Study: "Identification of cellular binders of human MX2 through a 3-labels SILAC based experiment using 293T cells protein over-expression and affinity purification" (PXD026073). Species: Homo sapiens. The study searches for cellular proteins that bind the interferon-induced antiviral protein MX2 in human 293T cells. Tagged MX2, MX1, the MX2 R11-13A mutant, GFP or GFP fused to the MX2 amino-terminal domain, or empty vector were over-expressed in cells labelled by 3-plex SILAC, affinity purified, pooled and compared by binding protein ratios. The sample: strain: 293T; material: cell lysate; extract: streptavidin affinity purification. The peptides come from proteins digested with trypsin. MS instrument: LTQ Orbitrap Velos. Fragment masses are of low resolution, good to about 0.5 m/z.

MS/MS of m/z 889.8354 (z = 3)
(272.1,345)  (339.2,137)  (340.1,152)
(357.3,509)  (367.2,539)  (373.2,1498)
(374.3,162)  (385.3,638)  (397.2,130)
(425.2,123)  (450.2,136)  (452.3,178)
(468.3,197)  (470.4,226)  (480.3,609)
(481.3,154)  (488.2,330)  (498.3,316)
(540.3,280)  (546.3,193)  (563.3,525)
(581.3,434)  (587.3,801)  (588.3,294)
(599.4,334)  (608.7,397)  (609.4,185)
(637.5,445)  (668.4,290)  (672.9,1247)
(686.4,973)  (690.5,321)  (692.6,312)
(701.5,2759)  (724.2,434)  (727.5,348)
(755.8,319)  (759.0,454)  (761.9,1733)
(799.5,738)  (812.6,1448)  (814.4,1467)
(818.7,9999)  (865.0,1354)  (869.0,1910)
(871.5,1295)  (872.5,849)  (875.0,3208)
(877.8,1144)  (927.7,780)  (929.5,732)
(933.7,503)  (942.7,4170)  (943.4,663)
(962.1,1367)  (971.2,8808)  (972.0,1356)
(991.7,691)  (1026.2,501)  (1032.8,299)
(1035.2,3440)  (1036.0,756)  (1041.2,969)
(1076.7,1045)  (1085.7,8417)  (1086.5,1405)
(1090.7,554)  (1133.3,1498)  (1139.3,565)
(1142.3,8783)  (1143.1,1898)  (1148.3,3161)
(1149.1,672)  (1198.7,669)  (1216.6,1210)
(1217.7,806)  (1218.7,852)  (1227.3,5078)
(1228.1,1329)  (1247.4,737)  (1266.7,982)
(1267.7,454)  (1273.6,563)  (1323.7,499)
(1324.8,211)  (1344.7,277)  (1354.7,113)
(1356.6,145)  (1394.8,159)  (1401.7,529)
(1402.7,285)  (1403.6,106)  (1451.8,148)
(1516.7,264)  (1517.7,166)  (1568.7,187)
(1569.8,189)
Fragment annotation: 272.1 b3; 357.3 a4; 367.2 b4-18; 373.2 y3; 374.3 y3 M+1; 385.3 b4; 480.3 b5-18; 481.3 b5-18 M+1; 488.2 y4; 498.3 b5; 581.3 b6-18; 587.3 y5; 588.3 y5 M+1; 599.4 b6; 637.5 y11^2; 668.4 y6-18; 686.4 y6; 701.5 y12^2; 727.5 b7; 759.0 y13^2; 761.9 y20^3; 814.4 y7; 818.7 y22^3; 865.0 y15^2; 927.7 b17^2; 929.5 y8; 962.1 y17-18^2; 971.2 y17^2; 991.7 b18^2; 1035.2 y18^2; 1041.2 b19^2; 1076.7 y19-18^2; 1085.7 y19^2; 1090.7 b20^2; 1133.3 y20-18^2; 1142.3 y20^2; 1148.3 b21^2; 1216.6 y10; 1217.7 y10 M+1; 1227.3 y22^2; 1247.4 b23^2; 1266.7 b12; 1267.7 b12 M+1; 1273.6 y11; 1394.8 b13; 1401.7 y12; 1402.7 y12 M+1; 1451.8 b14; 1516.7 y13; 1517.7 y13 M+1
Candidate: TIGILTKPDLVDKGTE[+57.0215]DKVVDVVR
Match probability: 40%
Close rivals: TIGILTKPDLVDK[+57.0215]GTEDKVVDVVR (confidence 15%); TIGILTKPDLVDKGTEDK[+57.0215]VVDVVR (confidence 10%); TIGILTKPDLVDKGTED[+57.0215]KVVDVVR (confidence 5%)
The fragments leave the site open.